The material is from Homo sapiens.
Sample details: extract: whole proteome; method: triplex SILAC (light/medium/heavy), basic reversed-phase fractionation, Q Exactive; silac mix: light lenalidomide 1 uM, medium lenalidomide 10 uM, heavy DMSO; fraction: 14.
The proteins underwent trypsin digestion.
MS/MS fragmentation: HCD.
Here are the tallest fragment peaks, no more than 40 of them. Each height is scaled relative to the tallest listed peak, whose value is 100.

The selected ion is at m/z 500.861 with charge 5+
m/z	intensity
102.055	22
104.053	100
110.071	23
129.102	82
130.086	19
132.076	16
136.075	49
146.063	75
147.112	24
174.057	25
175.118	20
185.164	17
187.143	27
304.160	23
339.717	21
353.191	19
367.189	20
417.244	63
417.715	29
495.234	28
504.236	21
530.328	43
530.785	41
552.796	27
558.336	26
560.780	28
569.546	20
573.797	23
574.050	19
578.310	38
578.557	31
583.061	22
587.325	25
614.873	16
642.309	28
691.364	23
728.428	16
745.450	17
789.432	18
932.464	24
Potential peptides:
  (ac)-MDIRPNHTIYINNMNDKIKK: highly likely
Mods: acetylation on the N-terminus | Chemical formula: C108H178N32O32S2 | Matched intensity: 46% | Neutral mass: 2499.269 Da
Peak labels:
y1 147.112
y6 745.450
y9++ 552.796
b1 174.057
b8++ 504.236
b9++ 560.780
b10++ 642.309
y1-H2O 129.102
y1-NH3 130.086
y6-NH3 728.428
b8-H2O++ 495.234
a1 146.063
imm M 104.053
imm H 110.071
imm Y 136.075